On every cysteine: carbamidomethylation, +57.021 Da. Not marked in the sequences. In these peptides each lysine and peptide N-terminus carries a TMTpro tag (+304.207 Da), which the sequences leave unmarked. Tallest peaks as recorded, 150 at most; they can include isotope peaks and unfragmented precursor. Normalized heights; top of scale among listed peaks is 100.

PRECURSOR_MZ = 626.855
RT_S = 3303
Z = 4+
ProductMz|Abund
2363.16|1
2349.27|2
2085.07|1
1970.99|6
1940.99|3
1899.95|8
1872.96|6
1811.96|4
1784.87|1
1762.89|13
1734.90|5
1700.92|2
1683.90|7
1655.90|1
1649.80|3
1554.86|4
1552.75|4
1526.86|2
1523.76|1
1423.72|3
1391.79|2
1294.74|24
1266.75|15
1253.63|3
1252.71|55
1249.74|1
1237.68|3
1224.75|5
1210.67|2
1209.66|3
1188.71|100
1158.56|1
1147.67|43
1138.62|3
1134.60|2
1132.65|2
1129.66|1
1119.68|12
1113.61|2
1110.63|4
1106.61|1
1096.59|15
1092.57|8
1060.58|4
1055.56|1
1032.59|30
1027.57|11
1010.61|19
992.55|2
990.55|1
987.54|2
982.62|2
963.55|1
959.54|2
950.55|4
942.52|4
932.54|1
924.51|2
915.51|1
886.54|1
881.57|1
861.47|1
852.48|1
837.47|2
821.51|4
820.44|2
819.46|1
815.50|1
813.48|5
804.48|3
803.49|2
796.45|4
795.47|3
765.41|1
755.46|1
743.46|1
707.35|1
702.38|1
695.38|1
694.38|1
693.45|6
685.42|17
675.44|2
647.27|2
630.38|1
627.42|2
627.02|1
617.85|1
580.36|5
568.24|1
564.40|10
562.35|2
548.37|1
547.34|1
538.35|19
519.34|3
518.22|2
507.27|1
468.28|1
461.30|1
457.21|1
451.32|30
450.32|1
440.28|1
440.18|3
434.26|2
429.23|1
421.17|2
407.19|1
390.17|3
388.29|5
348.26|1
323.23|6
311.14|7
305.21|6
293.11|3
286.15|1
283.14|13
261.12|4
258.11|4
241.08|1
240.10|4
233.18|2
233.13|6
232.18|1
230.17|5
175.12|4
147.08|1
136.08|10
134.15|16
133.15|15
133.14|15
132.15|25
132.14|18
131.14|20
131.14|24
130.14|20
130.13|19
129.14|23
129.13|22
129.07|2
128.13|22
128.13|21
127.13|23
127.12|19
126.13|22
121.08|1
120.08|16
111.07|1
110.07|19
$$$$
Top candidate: SKGEHFPYEQEIK (0.99)
Modified residues: only the fixed ones | Formula: C96[13C]21H181N21[15N]6O32 | Calculated mass: 2503.3893 Da | Share of listed intensity explained: 61% | From protein: Ryanodine receptor 2 (Ryr2, B0LPN4) | Organism: Rattus norvegicus | Order not fixed by the main ion series: S1-G3
Ion assignments: 1252.71 -> precursor++, 1147.67 -> b5+, 451.32 -> y1+, 132.15 -> reporter ion, 1294.74 -> b6+, 131.14 -> reporter ion, 127.13 -> reporter ion, 129.14 -> reporter ion, 128.13 -> reporter ion, 129.13 -> reporter ion, 126.13 -> reporter ion, 128.13 -> reporter ion, 131.14 -> reporter ion, 130.14 -> reporter ion, 1010.61 -> b4+, 127.12 -> reporter ion, 130.13 -> reporter ion, 110.07 -> H immonium, 132.14 -> reporter ion, 120.08 -> F immonium, 134.15 -> reporter ion, 1266.75 -> a6+, 133.15 -> reporter ion, 133.14 -> reporter ion, 1096.59 -> y6-NH3+, 1119.68 -> a5+, 136.08 -> Y immonium, 564.40 -> y2+, 1683.90 -> b9+, 693.45 -> y3+, 305.21 -> cleaved tag, 821.51 -> y4+, 1811.96 -> b10+, 950.55 -> y5+, 1554.86 -> b8+, 390.17 -> internal PYE, 804.48 -> y4-NH3+, 1940.99 -> b11+, 1391.79 -> b7+, 982.62 -> a4+, 1526.86 -> a8+, 421.17 -> internal YEQ, 518.22 -> internal PYEQ, 675.44 -> y3-H2O+, 1113.61 -> y6+, 647.27 -> internal PYEQE, 803.49 -> y4-H2O+, 932.54 -> y5-H2O+, 1129.66 -> b5-H2O+, 1655.90 -> a9+, 111.07 -> H immonium isotope, 881.57 -> b3+, 121.08 -> F immonium isotope

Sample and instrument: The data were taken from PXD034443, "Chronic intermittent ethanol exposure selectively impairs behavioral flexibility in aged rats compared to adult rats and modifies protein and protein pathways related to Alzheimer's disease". The sample analysed here came from Rattus norvegicus. Sample conditions: material: hippocampus; time: young adult (8 weeks old at start); tmt mix: ethanol gavage and water gavage rats; fraction: 2. enzyme=trypsin. What were the spectra measured on? Q Exactive HF.